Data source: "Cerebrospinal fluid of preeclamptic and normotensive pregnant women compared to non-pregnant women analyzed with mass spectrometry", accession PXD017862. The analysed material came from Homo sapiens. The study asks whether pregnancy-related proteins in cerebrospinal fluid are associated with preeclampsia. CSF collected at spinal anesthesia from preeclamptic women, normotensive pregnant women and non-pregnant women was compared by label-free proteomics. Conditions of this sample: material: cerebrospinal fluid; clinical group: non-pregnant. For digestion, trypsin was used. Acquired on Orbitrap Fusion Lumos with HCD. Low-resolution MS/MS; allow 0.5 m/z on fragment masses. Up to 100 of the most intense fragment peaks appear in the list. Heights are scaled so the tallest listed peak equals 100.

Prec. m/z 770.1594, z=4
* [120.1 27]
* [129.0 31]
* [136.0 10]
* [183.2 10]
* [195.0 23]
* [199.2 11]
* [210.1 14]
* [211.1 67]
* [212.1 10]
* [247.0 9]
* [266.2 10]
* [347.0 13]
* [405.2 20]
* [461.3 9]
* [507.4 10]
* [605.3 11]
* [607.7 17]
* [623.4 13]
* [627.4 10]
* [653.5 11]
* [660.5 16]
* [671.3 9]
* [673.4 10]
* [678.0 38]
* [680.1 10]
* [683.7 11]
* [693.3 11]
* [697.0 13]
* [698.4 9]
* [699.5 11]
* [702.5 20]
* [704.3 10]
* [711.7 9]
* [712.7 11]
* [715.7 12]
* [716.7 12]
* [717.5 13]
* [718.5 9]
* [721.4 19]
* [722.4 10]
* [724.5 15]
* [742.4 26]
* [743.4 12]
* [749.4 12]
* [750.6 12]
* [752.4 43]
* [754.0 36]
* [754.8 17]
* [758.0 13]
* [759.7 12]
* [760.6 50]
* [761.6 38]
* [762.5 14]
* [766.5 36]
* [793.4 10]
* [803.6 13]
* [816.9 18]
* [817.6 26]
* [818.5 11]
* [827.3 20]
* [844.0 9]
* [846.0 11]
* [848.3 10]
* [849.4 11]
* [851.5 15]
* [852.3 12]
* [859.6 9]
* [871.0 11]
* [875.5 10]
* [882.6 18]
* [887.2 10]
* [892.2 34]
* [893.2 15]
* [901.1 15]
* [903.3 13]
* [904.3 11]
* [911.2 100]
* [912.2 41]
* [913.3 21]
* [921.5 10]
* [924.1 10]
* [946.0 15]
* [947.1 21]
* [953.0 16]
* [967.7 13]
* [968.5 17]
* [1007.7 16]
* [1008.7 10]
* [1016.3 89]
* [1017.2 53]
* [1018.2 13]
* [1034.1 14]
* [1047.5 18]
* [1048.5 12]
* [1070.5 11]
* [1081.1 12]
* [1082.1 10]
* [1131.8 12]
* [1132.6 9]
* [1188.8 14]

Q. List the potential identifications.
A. KIYPTVNCQPLGMISLMKRPPGFSPFR (confidence 0.99)

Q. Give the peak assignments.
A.
653.5	y5
760.6	y13^2
882.6	y15^2 +MI
911.2	y16^2 +G
967.7	y17^2 +L
1016.3	y18^2 +P
678.0	y18^3
1131.8	y20^2 +CQ
892.2	y24^3
405.2	b3 +KIY
702.5	b6 +PTV
1047.5	b9 +NCQ
1188.8	y10 or y21^2
120.1	immonium F
136.0	immonium Y
1048.5	b9+i

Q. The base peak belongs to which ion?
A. The annotation at m/z 911.2 is y16^2, which stands for the last 16 residues (GMISLMKRPPGFSPFR), charge 2+.

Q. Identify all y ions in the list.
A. y5, y13, y15, y16, y17, y18, y20 and y24.

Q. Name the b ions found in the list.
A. b3, b6 and b9.

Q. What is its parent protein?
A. Kininogen-1 (KNG1, P01042), residues 363 to 389.